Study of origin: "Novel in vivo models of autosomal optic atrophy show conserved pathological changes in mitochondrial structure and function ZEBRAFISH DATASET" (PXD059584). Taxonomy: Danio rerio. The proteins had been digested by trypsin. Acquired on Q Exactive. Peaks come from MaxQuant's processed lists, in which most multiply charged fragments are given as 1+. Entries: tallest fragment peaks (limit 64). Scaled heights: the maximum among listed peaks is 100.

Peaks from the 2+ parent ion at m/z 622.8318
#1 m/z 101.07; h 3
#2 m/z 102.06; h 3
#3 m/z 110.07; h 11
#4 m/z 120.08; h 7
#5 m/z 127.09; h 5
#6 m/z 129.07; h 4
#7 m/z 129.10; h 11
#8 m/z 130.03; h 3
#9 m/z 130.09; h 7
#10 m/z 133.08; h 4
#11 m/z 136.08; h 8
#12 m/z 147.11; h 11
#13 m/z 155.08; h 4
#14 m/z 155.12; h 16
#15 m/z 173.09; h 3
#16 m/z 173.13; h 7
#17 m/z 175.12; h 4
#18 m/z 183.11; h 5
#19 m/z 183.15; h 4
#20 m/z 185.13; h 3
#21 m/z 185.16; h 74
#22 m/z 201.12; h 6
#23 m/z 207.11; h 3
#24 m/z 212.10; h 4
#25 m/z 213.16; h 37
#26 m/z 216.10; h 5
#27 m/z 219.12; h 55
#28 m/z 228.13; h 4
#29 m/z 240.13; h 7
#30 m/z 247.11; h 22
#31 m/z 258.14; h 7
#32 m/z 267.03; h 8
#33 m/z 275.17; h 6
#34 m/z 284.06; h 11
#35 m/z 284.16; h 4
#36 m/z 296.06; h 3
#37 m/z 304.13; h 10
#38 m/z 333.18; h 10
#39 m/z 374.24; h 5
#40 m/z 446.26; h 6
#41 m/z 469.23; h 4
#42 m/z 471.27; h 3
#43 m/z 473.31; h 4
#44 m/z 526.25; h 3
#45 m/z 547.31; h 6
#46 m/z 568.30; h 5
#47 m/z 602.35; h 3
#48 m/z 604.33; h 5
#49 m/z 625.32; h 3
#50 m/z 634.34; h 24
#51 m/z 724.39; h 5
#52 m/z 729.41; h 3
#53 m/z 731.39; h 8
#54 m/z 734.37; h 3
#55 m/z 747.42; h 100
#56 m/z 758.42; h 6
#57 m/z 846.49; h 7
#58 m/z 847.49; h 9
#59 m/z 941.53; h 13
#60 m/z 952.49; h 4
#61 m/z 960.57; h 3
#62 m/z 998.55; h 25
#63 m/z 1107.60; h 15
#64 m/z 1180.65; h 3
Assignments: [(147.11, "y1 +K"), (275.17, "y2 +Q"), (374.24, "y3 +V"), (473.31, "y4 +V"), (602.35, "y5 +E"), (731.39, "y6 +E"), (941.53, "y8 +PI"), (471.27, "y8++"), (998.55, "y9 +G"), (247.11, "b2 +M[+15.9949]V"), (304.13, "b3 +G"), (129.10, "y1-H2O"), (130.09, "y1-NH3"), (258.14, "y2-NH3"), (183.11, "b2-CH4SO"), (240.13, "b3-CH4SO"), (952.49, "b9-H2O"), (219.12, "a2"), (469.23, "int. PIEE"), (568.30, "int. PIEEV"), (101.07, "imm Q"), (102.06, "imm E")]
Peptide: M[+15.9949]VGPIEEVVQK
Probability correct: 99%
Modified residues: oxidation on M1; Calculated monoisotopic mass: 1243.6482 Da; Precursor error: +0.7 ppm; Bond coverage: 8 of 10; Protein: ATP synthase subunit beta (atp5f1b, A8WGC6); Order taken from the database: M1-V2, P4-I5